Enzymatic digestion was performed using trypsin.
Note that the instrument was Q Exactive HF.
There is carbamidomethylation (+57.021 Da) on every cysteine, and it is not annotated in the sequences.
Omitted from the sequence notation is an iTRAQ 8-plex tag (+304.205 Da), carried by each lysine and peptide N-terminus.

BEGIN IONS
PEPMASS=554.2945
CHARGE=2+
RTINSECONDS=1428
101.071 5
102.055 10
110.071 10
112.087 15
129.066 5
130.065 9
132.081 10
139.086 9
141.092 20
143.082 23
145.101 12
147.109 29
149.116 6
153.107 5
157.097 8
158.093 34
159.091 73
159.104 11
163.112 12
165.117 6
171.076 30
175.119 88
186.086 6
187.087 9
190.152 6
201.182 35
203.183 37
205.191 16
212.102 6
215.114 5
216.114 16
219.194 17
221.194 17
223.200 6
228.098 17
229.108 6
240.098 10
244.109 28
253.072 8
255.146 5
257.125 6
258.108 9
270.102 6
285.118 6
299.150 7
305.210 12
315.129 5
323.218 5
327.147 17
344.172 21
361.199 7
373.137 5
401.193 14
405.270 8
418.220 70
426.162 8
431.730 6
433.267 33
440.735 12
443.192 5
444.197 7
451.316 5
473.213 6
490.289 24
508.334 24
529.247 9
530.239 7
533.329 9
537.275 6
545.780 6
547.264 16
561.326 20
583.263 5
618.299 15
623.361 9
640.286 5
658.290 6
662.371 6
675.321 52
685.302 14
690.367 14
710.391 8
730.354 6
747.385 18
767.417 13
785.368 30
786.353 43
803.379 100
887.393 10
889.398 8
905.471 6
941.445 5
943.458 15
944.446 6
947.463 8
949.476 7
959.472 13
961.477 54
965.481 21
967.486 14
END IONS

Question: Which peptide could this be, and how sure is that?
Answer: QGAEGWR
Assignment confidence: 0.99

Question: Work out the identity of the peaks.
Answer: 101.071 -> Q immonium; 102.055 -> E immonium; 112.087 -> R-NH3 immonium; 158.093 -> y1-NH3; 159.091 -> W immonium; 175.119 -> y1; 240.098 -> int GAE-H2O; 258.108 -> int GAE; 315.129 -> int GAEG; 344.172 -> y2-NH3; 361.199 -> y2; 401.193 -> y3-NH3; 405.270 -> a1; 418.220 -> y3; 433.267 -> b1; 490.289 -> b2; 529.247 -> y4-H2O; 530.239 -> y4-NH3; 533.329 -> a3; 545.780 -> parent-NH3++; 547.264 -> y4; 561.326 -> b3; 618.299 -> y5; 658.290 -> y6-NH3; 675.321 -> y6; 690.367 -> b4; 730.354 -> b5-NH3; 747.385 -> b5

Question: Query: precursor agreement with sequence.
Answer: Error -2.8 ppm vs. calculated m/z 554.2961.

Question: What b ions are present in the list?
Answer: b1, b2, b3, b4 and b5.